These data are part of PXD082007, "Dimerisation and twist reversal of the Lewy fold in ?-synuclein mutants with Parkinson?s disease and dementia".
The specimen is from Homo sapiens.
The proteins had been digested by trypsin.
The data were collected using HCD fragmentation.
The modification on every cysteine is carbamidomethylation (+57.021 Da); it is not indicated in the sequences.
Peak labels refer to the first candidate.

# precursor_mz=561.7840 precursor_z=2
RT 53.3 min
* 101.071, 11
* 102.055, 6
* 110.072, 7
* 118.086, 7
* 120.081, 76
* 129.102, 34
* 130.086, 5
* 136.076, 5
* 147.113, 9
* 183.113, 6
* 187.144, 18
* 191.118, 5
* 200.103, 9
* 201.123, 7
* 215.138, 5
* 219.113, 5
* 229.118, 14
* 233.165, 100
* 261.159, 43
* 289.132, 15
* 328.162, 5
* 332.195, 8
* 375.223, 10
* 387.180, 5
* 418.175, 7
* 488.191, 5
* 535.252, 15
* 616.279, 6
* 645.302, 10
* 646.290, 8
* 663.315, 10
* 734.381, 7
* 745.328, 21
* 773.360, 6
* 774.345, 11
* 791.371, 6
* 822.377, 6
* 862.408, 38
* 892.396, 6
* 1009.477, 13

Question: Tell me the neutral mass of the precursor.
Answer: It is 1121.553 Da, since (m/z − 1.00728) × 2 gives that value.

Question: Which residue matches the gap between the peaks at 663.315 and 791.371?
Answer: The separation is 128.056, consistent with glutamine (Q) at residue mass 128.059.

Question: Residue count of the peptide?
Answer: Residues: 9.

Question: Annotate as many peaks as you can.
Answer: 118.086 y1 | 375.223 y3 | 535.252 y4 | 663.315 y5 | 791.371 y6 | 862.408 y7 | 1009.477 y8 | 261.159 b2 | 332.195 b3 | 229.118 y2-H2O | 645.302 y5-H2O | 646.290 y5-NH3 | 773.360 y6-H2O | 774.345 y6-NH3 | 387.180 y6-H2O++ | 233.165 a2 | 191.118 internal FA-CO | 200.103 internal AQ | 219.113 internal FA | 289.132 internal CK | 328.162 internal AQQ | 418.175 internal CKE | 488.191 internal AQQC | 101.071 Imm-Q | 102.055 Imm-E | 120.081 Imm-F

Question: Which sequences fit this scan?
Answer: LFAQQCKEV, 0.99

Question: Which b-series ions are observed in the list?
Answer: b2 and b3.

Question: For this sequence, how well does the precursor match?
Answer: Calculated m/z: 561.7842; error: -0.4 ppm.

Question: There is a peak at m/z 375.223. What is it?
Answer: The peak at m/z 375.223 comes from y3, that is, the last 3 residues (KEV), charge 1+.